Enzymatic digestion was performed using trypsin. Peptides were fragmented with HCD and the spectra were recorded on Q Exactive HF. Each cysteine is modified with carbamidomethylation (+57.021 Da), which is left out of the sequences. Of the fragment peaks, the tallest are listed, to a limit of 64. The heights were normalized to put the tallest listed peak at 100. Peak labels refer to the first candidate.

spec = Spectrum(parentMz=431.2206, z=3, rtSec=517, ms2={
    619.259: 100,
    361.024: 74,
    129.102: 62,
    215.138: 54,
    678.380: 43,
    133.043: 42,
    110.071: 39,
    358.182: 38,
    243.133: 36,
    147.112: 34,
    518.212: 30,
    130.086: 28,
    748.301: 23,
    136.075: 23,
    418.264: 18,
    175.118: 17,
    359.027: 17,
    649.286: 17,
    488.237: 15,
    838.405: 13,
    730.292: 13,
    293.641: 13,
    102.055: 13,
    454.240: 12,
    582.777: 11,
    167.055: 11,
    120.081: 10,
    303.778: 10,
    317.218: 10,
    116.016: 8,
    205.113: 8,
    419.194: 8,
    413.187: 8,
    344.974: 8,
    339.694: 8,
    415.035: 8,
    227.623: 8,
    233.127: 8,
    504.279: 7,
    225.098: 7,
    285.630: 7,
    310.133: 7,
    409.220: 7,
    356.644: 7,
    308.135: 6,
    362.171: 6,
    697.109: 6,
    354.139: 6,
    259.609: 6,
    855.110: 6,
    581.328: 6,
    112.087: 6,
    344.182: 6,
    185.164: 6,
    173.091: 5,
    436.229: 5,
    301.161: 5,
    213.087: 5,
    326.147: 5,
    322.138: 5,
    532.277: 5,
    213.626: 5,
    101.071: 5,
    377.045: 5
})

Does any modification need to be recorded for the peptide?
No reportable modification.

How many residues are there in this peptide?
Residue count: 11.

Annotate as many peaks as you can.
- 147.112: y1 +K
- 317.218: y3 +GL
- 418.264: y4 +T
- 581.328: y5 +Y
- 678.380: y6 +P
- 339.694: y6^2
- 838.405: y7 +C
- 488.237: y8^2 +H
- 454.240: b4
- 227.623: b4^2
- 129.102: y1-18
- 130.086: y1-17
- 436.229: b4-18
- 308.135: int(TSH-18)
- 322.138: int(YTG)
- 326.147: int(TSH)
- 362.171: int(PYT)
- 419.194: int(PYTG)
- 532.277: int(PYTGL)
- 110.071: immonium H
- 133.043: immonium C(cam)
- 136.075: immonium Y

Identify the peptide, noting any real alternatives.
KTSHCPYTGLK
Confidence: firm

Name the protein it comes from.
Uncharacterized protein LOC116290938 (LOC116290938, A0A6P8HMQ5, Actinia tenebrosa), residues 18 to 28 (not unique: other genes encoding it, 1).

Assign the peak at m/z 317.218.
At m/z 317.218 the ion is y3, which denotes the last 3 residues (GLK), charge 1+.

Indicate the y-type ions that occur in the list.
y1, y3, y4, y5, y6, y7 and y8.